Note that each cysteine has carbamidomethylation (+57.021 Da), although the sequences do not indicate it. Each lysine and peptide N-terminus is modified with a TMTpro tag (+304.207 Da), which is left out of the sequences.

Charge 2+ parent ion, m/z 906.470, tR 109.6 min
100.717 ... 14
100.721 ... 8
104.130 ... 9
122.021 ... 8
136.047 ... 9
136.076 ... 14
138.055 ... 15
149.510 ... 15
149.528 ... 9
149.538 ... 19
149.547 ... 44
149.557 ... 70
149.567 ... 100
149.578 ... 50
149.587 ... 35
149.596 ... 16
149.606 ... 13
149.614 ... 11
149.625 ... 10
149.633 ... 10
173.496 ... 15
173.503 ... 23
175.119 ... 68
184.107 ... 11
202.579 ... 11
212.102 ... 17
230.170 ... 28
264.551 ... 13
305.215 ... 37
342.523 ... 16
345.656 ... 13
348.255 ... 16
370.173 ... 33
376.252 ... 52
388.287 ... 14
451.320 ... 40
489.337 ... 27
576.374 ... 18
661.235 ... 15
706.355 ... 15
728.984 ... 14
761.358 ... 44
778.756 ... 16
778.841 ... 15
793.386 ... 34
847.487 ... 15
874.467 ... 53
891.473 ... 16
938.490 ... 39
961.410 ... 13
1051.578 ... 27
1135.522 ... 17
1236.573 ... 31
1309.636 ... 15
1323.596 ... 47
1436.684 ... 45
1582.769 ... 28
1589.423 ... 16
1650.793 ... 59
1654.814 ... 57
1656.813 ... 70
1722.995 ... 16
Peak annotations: imm(Y) at 136.076 | y1 at 175.119 | tag ion at 305.215 | a1 at 348.255 | y3-NH3 at 370.173 | b1 at 376.252 | b2 at 489.337 | b3 at 576.374 | y6 at 761.358 | b6 at 938.490 | b7 at 1051.578 | y9 at 1135.522 | y10 at 1236.573 | y11 at 1323.596 | y12 at 1436.684
Assignment: AISTTCIPNYPDR
Certainty: high
Molecular formula: C72[13C]7H127N19[15N]2O25S
Share of listed intensity explained: 31%
Bond coverage: 7 of 12
Source protein: Phosducin-like protein 3 (Pdcl3, Q8BVF2)
Protein positions: 150-162
Organism: Mus musculus
Residues whose order the peaks leave open: T5-C6, P8-D12

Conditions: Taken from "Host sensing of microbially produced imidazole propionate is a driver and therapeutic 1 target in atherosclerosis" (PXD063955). The sample was taken from Mus musculus. For digestion, trypsin was used. Note that the data were acquired on Orbitrap Fusion with HCD fragmentation.